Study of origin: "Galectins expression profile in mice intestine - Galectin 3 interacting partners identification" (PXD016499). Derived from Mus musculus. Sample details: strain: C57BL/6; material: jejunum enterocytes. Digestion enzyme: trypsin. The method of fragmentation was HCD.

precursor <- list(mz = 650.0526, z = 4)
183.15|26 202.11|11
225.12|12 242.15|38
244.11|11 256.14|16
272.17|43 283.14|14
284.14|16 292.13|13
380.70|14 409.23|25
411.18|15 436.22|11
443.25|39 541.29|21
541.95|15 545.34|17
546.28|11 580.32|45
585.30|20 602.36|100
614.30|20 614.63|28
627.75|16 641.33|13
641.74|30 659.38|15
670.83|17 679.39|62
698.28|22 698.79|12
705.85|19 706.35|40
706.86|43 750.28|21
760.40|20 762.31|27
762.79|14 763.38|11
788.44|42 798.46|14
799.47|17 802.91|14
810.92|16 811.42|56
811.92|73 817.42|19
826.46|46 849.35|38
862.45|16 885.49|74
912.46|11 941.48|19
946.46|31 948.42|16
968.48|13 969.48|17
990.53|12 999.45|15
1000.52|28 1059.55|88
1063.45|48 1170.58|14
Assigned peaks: y4+ at 436.22; y7+ at 760.40; y7++ at 380.70; b10++ at 641.74; b11++ at 698.28; b12++ at 762.31; y14-H2O++ at 802.91
Best match: DLENHHNDC[+57.0215]FIQLSNPNIAAM[+15.9949]K
Conf.: 0.60
Alternatives: something else (prob. 0.40)
Neutral mass: 2596.181 Da
Another precursor seems to contribute: ASYGHSM[+15.9949]VVDPWGTVVAR/3 at m/z 649.98, with y5+ at 545.34; y6+ at 602.36; b7+ at 750.28; b8+ at 849.35; y8+ at 885.49; b9+ at 948.42; y9+ at 1000.52; b10+ at 1063.45